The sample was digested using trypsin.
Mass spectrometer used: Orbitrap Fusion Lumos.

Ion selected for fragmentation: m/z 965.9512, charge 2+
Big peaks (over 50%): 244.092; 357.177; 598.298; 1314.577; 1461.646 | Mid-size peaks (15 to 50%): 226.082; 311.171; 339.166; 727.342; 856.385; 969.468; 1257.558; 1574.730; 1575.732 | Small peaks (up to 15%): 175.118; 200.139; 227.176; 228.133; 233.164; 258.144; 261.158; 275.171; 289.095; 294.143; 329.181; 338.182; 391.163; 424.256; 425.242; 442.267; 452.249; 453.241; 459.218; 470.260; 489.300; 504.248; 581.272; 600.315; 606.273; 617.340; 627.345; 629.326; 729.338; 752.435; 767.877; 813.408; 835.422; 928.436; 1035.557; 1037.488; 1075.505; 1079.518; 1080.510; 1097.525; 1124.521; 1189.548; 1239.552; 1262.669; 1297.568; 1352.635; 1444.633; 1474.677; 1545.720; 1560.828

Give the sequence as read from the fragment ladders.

The precursor at m/z 965.9512, charge 2+, has a neutral mass of 1929.888 Da.

y fragments, read from the C-terminus, starting with one water and one proton (19.018):
y1 175.118: +156.100 = R
y2 338.182: +163.064 = Y
y4 598.298: +260.116 = possibly L/I + M(+15.99), or P + Y (order not shown)
y5 727.342: +129.044 = E
y6 856.385: +129.043 = E
y7 969.468: +113.083 = L/I
y8 1097.525: +128.057 = Q
y9 1257.558: +160.033 = C(+57.02)
y10 1314.577: +57.019 = G
y11 1461.646: +147.069 = F
y12 1574.730: +113.084 = L/I
The whole peptide (MH+) lies 356.17 above the last y ion, matching an unresolved gap

The b ions, taken from the N-terminus, build up from a proton (1.007):
b2 244.092: +243.085 = possibly D + Q, or E + N, or G + W (order not shown)
b3 357.177: +113.085 = L/I
b4 470.260: +113.083 = L/I

Result: <243.085>LLFGC(+57.02)QLEE<260.116>YR, incomplete where a mass is shown. Any L could be I.

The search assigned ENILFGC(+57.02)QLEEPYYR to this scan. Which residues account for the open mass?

- EN: calculated 243.086, observed 243.085
- PY: calculated 260.116, observed 260.116
Whole peptide: calculated 1929.893 Da, measured 1929.888.

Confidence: secure
Fragment annotation:
175.118: y1
338.182: y2
598.298: y4
727.342: y5
856.385: y6
969.468: y7
1097.525: y8
1257.558: y9
1314.577: y10
1461.646: y11
1574.730: y12
244.092: b2
357.177: b3
470.260: b4
581.272: y4-NH3
1079.518: y8-H2O
1239.552: y9-H2O
226.082: b2-H2O
339.166: b3-H2O
452.249: b4-H2O
329.181: a3
442.267: a4
200.139: internal-NI-CO
227.176: internal-IL
228.133: internal-NI
233.164: internal-LF-CO
261.158: internal-LF
289.095: internal-C(+57.02)Q
1575.732: y12 isotope